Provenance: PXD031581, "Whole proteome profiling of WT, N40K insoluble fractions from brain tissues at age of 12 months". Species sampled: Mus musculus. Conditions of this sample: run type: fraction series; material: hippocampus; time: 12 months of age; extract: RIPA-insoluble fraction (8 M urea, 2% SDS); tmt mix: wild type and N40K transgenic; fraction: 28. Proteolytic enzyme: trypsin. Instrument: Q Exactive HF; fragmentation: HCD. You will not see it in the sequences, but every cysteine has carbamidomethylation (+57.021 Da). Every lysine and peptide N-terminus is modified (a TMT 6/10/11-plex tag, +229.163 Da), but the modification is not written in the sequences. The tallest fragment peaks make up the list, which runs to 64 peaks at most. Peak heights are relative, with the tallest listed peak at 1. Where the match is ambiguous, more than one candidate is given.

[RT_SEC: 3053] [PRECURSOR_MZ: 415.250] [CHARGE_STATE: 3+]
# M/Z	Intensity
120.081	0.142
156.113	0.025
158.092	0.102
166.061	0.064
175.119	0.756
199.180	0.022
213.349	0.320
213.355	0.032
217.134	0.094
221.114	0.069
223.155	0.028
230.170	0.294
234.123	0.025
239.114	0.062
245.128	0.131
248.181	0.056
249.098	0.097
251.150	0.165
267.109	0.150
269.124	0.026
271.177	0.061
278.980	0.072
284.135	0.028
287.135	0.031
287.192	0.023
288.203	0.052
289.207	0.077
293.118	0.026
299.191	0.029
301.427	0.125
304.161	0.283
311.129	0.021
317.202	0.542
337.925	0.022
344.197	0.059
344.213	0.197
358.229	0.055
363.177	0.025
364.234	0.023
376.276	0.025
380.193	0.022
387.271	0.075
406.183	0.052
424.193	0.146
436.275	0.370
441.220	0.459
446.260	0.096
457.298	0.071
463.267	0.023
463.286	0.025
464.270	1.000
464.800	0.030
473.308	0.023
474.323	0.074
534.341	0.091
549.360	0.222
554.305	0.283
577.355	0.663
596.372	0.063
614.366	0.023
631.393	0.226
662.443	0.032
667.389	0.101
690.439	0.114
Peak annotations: b(2) (464.270), y(1) (175.119), b(3) (577.355), b(1) (317.202), y(3) (441.220), a(2) (436.275), whole tag (230.170), y(2) (304.161), y(4) (554.305), a(3) (549.360), int IH (251.150), int HE (267.109), y(3)-NH3 (424.193), Imm-F (120.081), b(4) (690.439), y(1)-NH3 (158.092), y(5) (667.389), int HE-H2O (249.098), b(2)-H2O (446.260), a(1) (289.207), y(3)++ (221.114), int HE-CO (239.114), a(4) (662.443), y(2)-NH3 (287.135), int IH-CO (223.155), int LIH (364.234), int IHE (380.193)
Rank 1: SFLLIHER (0.99)
Modified residues: only the fixed ones
Chemical formula: C55[13C]4H95N14[15N]O14
Monoisotopic mass: 1242.7287 Da
Bond coverage: 7 of 7
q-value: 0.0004
Observed mass: 1242.728 Da